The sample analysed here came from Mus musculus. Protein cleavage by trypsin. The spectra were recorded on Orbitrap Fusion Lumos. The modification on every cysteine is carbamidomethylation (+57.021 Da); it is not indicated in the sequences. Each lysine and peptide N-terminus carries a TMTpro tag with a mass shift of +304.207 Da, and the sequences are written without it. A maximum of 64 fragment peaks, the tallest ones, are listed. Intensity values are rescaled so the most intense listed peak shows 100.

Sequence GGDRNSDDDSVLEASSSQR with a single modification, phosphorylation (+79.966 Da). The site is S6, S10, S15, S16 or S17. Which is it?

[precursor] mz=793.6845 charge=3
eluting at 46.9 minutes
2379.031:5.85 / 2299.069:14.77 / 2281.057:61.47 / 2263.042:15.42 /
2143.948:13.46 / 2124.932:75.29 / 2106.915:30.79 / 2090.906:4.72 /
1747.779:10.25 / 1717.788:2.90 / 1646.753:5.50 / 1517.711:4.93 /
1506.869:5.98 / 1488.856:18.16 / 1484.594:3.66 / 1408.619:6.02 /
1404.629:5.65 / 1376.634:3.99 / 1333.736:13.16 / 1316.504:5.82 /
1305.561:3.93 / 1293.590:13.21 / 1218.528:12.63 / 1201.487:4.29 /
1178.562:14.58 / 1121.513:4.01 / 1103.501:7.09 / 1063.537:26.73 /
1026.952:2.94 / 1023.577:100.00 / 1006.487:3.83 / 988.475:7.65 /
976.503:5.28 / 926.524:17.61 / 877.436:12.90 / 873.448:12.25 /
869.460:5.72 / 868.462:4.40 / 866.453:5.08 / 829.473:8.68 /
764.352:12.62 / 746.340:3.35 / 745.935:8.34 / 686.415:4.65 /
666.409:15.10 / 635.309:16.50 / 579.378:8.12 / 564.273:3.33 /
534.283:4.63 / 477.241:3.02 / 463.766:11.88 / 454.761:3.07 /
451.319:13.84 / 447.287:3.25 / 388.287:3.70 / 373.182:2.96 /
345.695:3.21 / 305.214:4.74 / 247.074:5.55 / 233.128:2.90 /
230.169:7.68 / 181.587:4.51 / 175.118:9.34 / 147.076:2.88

S6 is the modified position, so the peptide reads GGDRNS[Phospho]DDDSVLEASSSQR. S6, not S10, is consistent with y10 at 1063.537, y11 at 1178.562 and y12 at 1293.590. A modification at S6 accounts for y6 at 635.309, y10 at 1063.537 and y11 at 1178.562, whereas one at S15 does not. Modification at S6 explains y6 at 635.309, y10 at 1063.537 and y11 at 1178.562; modification at S16 does not.

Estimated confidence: 0.99
Labelled peaks: y1 at 175.118, whole tag at 305.214, b4^2 at 345.695, y3-17 at 373.182, y4 at 477.241, b3 at 534.283, y5 at 564.273, y6 at 635.309, y7-18 at 746.340, y7 at 764.352, b6-98 at 873.448, y8 at 877.436, y9 at 976.503, b7-98 at 988.475, y10 at 1063.537, b8-98 at 1103.501, y11 at 1178.562, b8 at 1201.487, b9-98 at 1218.528, y12 at 1293.590, b10-98 at 1305.561, b9 at 1316.504, b11-98 at 1404.629, y13 at 1408.619, b11-18 at 1484.594, b12-98 at 1517.711, b13-98 at 1646.753, b14-98 at 1717.788, y16-98 at 1747.779, parent at 2379.031